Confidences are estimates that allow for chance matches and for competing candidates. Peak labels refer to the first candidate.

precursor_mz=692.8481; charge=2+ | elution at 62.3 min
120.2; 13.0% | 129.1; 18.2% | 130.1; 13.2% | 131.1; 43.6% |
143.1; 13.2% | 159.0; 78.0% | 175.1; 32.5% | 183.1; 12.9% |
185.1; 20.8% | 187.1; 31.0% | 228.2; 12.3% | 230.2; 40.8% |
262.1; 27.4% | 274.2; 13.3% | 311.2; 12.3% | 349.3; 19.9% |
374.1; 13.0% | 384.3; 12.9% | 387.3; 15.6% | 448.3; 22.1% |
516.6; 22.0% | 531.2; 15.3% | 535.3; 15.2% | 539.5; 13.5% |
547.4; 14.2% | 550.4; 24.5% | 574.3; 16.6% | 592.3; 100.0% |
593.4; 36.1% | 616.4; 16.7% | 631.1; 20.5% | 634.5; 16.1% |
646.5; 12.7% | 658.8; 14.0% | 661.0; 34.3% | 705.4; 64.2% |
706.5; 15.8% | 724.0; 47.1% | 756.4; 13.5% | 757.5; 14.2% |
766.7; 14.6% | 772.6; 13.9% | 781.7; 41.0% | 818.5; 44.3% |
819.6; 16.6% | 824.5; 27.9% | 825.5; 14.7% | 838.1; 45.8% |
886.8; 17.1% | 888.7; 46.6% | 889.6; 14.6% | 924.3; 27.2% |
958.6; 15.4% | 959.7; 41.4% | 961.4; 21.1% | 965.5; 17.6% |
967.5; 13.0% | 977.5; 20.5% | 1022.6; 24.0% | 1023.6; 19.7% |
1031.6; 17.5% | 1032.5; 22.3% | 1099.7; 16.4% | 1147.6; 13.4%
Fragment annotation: {"y1+": 175.1, "y3+": 349.3, "y4+": 448.3, "y5+": 535.3, "y6+": 592.3, "y7+": 705.4, "y8+": 818.5, "y9+": 965.5, "y10+": 1022.6, "y6-H2O+": 574.3, "y2+ or b3+": 262.1, "immonium F": 120.2, "y6+ isotope": 593.4, "y7+ isotope": 706.5, "y8+ isotope": 819.6, "y10+ isotope": 1023.6}
Peptide candidates:
  GGFTGM[Oxidation]LLGSVSSR: very high
Mods: oxidation on M6
Elemental formula: C58H97N17O20S
Precursor error: -0.0 ppm
Explained intensity: 31%
Backbone bonds with an ion: 9 of 13
From protein: Universal stress protein MSMEG_3950/MSMEI_3859 (MSMEG_3950, A0QZA1)
Protein positions: 266-279
Observed mass: 1383.682 Da
Residues the ladder does not order: G1-T4

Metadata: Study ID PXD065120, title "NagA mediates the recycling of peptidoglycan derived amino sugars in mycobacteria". Species: Mycolicibacterium smegmatis. Conditions of this sample: material: whole cells; medium: Middlebrook 7H9; time: mid-exponential phase (OD600 0.8); genotype: wild type. The protein sample was treated with trypsin for digestion. What were the spectra measured on? Orbitrap Fusion. Low-resolution MS/MS; allow 0.5 m/z on fragment masses.